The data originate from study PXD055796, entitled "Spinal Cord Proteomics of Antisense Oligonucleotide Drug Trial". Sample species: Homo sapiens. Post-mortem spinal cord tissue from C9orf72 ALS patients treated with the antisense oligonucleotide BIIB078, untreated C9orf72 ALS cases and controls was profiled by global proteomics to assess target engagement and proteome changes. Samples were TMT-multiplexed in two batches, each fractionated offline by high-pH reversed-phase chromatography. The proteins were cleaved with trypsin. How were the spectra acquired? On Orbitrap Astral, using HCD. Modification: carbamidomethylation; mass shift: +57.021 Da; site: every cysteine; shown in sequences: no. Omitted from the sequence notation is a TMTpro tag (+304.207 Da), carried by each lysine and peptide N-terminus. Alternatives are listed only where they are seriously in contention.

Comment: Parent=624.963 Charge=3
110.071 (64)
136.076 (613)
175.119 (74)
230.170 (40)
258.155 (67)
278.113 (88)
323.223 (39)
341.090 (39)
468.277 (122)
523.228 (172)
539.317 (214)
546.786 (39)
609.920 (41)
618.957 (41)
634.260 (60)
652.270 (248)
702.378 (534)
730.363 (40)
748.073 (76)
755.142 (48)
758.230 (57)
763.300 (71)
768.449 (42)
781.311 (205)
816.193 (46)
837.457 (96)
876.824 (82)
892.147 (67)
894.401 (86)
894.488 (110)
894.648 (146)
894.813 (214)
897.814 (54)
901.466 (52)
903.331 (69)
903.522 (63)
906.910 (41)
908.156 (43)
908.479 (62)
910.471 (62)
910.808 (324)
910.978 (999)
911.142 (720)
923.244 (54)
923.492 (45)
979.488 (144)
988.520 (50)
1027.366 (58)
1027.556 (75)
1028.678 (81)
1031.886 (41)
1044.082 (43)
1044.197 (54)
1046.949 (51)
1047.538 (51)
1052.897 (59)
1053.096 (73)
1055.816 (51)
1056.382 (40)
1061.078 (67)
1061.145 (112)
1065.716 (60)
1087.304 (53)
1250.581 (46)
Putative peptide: YAYYNLEESCTR, probability 0.99
Modifications: only the fixed ones; Calculated mass: 1871.8685 Da; Intensity explained: 35%; From protein: Complement C3 (C3, P01024); Protein's organism: Homo sapiens; Neutral mass: 1871.867 Da; Specificity: one end was not made by the enzyme; Order not fixed by the main ion series: Y4-N5, S9-T11
Peak assignments:
110.071 (64) <unassigned>
136.076 (613) <Y immonium>
175.119 (74) <y1>
230.170 (40) <unassigned>
258.155 (67) <y2-18>
278.113 (88) <unassigned>
323.223 (39) <unassigned>
341.090 (39) <unassigned>
468.277 (122) <b1>
523.228 (172) <y4>
539.317 (214) <b2>
546.786 (39) <unassigned>
609.920 (41) <unassigned>
618.957 (41) <p-18^3>
634.260 (60) <y5-18>
652.270 (248) <y5>
702.378 (534) <b3>
730.363 (40) <unassigned>
748.073 (76) <unassigned>
755.142 (48) <unassigned>
758.230 (57) <unassigned>
763.300 (71) <y6-18>
768.449 (42) <unassigned>
781.311 (205) <y6>
816.193 (46) <unassigned>
837.457 (96) <unassigned>
876.824 (82) <unassigned>
892.147 (67) <unassigned>
894.401 (86) <y7>
894.488 (110) <unassigned>
894.648 (146) <unassigned>
894.813 (214) <unassigned>
897.814 (54) <unassigned>
901.466 (52) <unassigned>
903.331 (69) <unassigned>
903.522 (63) <unassigned>
906.910 (41) <unassigned>
908.156 (43) <unassigned>
908.479 (62) <unassigned>
910.471 (62) <unassigned>
910.808 (324) <unassigned>
910.978 (999) <unassigned>
911.142 (720) <unassigned>
923.244 (54) <unassigned>
923.492 (45) <unassigned>
979.488 (144) <b5>
988.520 (50) <unassigned>
1027.366 (58) <unassigned>
1027.556 (75) <unassigned>
1028.678 (81) <unassigned>
1031.886 (41) <unassigned>
1044.082 (43) <unassigned>
1044.197 (54) <unassigned>
1046.949 (51) <unassigned>
1047.538 (51) <unassigned>
1052.897 (59) <unassigned>
1053.096 (73) <unassigned>
1055.816 (51) <unassigned>
1056.382 (40) <unassigned>
1061.078 (67) <unassigned>
1061.145 (112) <unassigned>
1065.716 (60) <unassigned>
1087.304 (53) <unassigned>
1250.581 (46) <unassigned>